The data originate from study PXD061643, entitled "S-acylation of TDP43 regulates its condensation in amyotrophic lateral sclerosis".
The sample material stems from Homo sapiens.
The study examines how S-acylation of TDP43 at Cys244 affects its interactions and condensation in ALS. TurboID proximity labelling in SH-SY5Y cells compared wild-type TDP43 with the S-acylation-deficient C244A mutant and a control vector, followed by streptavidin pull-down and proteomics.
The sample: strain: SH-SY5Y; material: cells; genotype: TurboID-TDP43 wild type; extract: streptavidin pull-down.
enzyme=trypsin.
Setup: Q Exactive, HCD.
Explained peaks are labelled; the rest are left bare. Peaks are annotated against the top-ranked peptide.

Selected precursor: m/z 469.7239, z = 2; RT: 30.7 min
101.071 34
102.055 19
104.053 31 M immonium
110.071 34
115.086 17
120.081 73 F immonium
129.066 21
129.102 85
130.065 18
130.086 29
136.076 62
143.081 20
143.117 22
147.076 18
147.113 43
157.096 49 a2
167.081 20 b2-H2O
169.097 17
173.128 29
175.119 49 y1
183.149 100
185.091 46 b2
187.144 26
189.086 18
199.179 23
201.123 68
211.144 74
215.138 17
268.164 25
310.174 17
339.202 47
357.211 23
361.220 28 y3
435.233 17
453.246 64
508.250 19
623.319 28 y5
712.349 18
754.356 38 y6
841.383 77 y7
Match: PSMFDVSR - 99%
Modifications: none; Formula: C40H63N11O13S; Explained intensity: 30%; Source protein: Heat shock protein 75 kDa, mitochondrial (TRAP1, Q12931); Protein positions: 350-357; Protein's organism: Homo sapiens; Neutral mass: 937.433 Da